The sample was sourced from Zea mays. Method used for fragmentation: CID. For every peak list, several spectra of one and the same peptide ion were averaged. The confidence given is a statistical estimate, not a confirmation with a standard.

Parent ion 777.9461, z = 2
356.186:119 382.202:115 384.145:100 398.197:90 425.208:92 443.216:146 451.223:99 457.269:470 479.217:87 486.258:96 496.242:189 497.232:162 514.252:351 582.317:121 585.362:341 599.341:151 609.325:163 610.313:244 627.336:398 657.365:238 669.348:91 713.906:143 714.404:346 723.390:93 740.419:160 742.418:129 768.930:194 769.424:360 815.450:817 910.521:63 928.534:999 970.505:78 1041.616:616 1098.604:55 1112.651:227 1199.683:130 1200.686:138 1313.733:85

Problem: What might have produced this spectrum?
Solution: AGLNSAIITEKPNVK
Match confidence: 99%

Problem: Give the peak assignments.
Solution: 457.269 is y4 | 585.362 is y5 | 714.404 is y6 | 815.450 is y7 | 928.534 is y8 | 1041.616 is y9 | 1112.651 is y10 | 1199.683 is y11 | 1313.733 is y12 | 657.365 is y12 2+ | 713.906 is y13 2+ | 742.418 is y14 2+ | 356.186 is b4 | 443.216 is b5 | 514.252 is b6 | 627.336 is b7 | 740.419 is b8 | 970.505 is b10 | 1098.604 is b11 | 910.521 is y8-H2O | 425.208 is b5-H2O | 496.242 is b6-H2O | 497.232 is b6-NH3 | 609.325 is b7-H2O | 610.313 is b7-NH3 | 723.390 is b8-NH3 | 486.258 is a6 | 599.341 is a7 | 768.930 is precursor-H2O 2+ | 769.424 is precursor-NH3 2+ | 1200.686 is y11 13C

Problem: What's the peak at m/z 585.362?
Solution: The peak at m/z 585.362 comes from y5, that is, the last 5 residues (KPNVK), charge 1+.

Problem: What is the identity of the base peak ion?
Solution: That peak, m/z 928.534, is y8: the last 8 residues (ITEKPNVK), charge 1+.

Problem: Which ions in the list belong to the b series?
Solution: b4, b5, b6, b7, b8, b10 and b11.